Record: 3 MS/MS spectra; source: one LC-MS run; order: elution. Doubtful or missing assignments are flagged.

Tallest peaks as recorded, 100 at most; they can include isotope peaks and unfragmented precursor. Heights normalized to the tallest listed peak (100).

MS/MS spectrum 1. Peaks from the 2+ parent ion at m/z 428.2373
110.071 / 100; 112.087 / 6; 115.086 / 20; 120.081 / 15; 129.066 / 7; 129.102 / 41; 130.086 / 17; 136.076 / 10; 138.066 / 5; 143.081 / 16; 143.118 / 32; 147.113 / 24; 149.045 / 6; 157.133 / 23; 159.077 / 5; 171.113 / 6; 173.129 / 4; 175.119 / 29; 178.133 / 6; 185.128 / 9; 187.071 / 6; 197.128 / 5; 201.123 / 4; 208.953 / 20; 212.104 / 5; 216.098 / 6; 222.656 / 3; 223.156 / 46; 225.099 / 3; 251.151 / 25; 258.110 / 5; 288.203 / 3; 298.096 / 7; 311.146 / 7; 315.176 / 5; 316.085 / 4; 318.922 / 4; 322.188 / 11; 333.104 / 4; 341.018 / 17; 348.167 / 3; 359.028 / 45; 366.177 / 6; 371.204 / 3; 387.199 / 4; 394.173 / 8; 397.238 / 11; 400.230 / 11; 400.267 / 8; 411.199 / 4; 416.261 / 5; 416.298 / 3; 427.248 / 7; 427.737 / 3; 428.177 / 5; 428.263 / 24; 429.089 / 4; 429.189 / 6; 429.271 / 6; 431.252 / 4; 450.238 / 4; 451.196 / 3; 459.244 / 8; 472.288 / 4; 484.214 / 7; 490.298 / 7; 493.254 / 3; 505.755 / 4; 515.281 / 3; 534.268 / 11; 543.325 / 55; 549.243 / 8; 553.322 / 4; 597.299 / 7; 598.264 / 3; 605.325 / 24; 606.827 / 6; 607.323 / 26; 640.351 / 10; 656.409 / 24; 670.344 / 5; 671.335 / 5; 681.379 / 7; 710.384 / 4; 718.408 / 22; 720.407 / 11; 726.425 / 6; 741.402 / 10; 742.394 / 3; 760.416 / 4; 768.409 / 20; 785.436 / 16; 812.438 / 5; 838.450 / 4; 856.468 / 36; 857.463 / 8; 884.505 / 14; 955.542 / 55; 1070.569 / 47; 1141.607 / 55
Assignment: HLDTTIR, probability 70%
Explained peaks:
m/z 110.071: immonium H
m/z 112.087: immonium R-NH3
m/z 175.119: y1
m/z 223.156: a2
m/z 251.151: b2
m/z 288.203: y2
m/z 348.167: b3-H2O
m/z 366.177: b3
m/z 472.288: y4-H2O
m/z 490.298: y4
m/z 605.325: y5
m/z 718.408: y6

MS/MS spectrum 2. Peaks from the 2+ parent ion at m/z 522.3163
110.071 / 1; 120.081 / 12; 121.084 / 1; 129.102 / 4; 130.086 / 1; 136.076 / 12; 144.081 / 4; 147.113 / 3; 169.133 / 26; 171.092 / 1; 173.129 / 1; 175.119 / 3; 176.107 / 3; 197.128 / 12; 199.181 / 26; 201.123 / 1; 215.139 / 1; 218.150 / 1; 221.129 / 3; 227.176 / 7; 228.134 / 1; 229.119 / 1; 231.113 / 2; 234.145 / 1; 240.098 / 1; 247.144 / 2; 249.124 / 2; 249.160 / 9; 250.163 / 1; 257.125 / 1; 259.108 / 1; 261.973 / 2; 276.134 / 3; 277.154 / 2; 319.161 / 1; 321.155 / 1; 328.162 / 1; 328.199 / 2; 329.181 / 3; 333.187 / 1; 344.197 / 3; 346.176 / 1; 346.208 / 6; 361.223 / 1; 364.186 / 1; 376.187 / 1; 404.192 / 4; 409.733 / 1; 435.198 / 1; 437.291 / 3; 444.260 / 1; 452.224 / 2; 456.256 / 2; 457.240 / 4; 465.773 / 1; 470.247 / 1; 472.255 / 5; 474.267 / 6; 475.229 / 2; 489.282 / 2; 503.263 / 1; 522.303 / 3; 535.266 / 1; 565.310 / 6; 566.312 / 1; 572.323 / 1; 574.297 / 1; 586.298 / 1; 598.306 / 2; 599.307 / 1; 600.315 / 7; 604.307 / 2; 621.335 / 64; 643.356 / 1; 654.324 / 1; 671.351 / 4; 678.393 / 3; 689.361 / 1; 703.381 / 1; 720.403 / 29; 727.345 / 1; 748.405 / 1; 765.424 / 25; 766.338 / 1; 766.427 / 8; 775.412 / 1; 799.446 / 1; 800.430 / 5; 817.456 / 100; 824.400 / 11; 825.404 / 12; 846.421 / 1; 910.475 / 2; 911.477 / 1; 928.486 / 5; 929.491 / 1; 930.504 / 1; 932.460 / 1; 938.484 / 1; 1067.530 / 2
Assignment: ILPVFQQAK, probability 99%
Explained intensity: 68%; Bond coverage: 8 of 8; Peptide ends: one end was not made by the enzyme
Explained peaks:
m/z 120.081: immonium F
m/z 121.084: immonium F iso1
m/z 129.102: y1-H2O
m/z 130.086: y1-NH3
m/z 147.113: y1
m/z 169.133: PV-CO internal
m/z 197.128: PV internal
m/z 199.181: a2
m/z 201.123: y2-NH3
m/z 218.150: y2
m/z 227.176: b2
m/z 247.144: VF internal
m/z 257.125: QQ internal
m/z 276.134: FQ internal
m/z 328.162: QQA internal
m/z 328.199: y3-H2O
m/z 329.181: y3-NH3
m/z 344.197: PVF internal
m/z 346.208: y3
m/z 404.192: FQQ internal
m/z 456.256: y4-H2O
m/z 457.240: y4-NH3
m/z 465.773: y8++
m/z 472.255: PVFQ internal
m/z 474.267: y4
m/z 475.229: FQQA internal
m/z 503.263: VFQQ internal
m/z 600.315: PVFQQ internal
m/z 604.307: y5-NH3
m/z 621.335: y5
m/z 671.351: PVFQQA internal
m/z 703.381: y6-NH3
m/z 720.403: y6
m/z 800.430: y7-NH3
m/z 817.456: y7

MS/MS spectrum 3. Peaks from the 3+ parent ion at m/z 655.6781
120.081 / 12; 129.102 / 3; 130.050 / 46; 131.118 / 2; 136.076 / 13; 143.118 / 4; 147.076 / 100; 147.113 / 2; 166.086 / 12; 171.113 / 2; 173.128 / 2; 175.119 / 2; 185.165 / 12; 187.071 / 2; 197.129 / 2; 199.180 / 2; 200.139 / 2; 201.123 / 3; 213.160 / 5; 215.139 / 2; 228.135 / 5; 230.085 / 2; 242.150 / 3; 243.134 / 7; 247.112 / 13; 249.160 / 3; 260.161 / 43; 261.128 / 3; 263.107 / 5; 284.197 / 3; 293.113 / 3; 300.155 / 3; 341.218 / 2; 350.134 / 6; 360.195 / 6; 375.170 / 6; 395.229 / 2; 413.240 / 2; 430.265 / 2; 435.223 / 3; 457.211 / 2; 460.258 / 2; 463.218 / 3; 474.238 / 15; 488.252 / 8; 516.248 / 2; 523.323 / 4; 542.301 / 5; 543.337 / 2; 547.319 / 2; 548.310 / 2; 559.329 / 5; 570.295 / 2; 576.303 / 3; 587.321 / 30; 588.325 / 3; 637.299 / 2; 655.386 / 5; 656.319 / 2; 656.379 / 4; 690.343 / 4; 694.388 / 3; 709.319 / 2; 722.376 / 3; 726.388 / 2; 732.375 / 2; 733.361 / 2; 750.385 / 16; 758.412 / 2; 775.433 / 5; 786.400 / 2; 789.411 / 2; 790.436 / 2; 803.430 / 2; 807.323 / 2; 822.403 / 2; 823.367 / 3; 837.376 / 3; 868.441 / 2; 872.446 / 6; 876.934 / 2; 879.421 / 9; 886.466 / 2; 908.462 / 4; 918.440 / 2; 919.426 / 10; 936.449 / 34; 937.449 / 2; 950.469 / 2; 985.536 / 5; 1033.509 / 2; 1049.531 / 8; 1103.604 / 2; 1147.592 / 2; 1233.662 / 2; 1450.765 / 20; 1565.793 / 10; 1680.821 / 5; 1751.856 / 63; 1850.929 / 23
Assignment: IVADDFRDELEYLLPR picked at isotope +1, probability 90%
Explained intensity: 24%; Bond coverage: 8 of 15
Explained peaks:
m/z 120.081: immonium F
m/z 136.076: immonium Y
m/z 175.119: y1
m/z 185.165: a2
m/z 213.160: b2
m/z 284.197: b3
m/z 790.436: y6
m/z 1147.592: y9
m/z 1450.765: y11
m/z 1565.793: y12
m/z 1680.821: y13
m/z 1751.856: y14
m/z 1850.929: y15

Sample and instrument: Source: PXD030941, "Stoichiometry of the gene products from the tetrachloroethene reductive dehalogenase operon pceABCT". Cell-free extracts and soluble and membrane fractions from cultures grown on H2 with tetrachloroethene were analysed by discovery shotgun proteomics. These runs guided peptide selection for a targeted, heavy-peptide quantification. Protease for the digest: trypsin. The experiment used Orbitrap Exploris 480 as its mass spectrometer.